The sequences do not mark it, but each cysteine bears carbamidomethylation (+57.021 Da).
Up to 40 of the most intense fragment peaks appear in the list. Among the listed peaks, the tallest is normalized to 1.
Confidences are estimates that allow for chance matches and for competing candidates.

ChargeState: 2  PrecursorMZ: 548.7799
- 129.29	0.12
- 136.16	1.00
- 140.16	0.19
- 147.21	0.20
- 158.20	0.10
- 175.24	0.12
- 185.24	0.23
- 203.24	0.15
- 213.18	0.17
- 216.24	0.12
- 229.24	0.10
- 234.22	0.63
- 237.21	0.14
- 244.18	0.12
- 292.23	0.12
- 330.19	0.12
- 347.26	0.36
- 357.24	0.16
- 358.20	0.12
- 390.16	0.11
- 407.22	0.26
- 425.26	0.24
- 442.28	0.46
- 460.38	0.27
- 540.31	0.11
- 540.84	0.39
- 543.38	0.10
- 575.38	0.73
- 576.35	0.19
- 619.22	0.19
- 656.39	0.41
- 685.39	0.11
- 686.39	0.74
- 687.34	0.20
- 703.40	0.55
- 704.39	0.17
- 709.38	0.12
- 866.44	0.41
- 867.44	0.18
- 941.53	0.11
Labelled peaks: {"136.16": "imm(Y)", "147.21": "y1", "203.24": "a2", "213.18": "b2-H2O", "216.24": "y2-H2O", "234.22": "y2", "330.19": "y3-NH3", "347.26": "y3", "460.38": "y4", "575.38": "y5", "576.35": "y5 isotope", "619.22": "b5-H2O", "685.39": "y6-H2O", "686.39": "y6-NH3", "687.34": "y6-NH3 isotope", "703.40": "y6", "704.39": "y6 isotope", "866.44": "y7", "867.44": "y7 isotope"}
Candidates, best first:
1) ETYQDLLSK (prob. 99%)
Molecular formula: C48H77N11O18
Theoretical neutral mass: 1095.5448 Da
Precursor mass error: +0.4 ppm
Cleavages seen: 7 of 8
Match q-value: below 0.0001
Protein's organism: Trichodesmium erythraeum

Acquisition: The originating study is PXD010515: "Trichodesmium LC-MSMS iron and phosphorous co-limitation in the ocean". This sample is of Trichodesmium erythraeum IMS101 origin. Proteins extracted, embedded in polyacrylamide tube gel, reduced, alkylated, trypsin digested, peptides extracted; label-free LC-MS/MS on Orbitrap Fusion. The sample: strain: IMS101. Cleaved with trypsin. Measured on Orbitrap Fusion. Expect fragment mass errors of up to 0.5 m/z.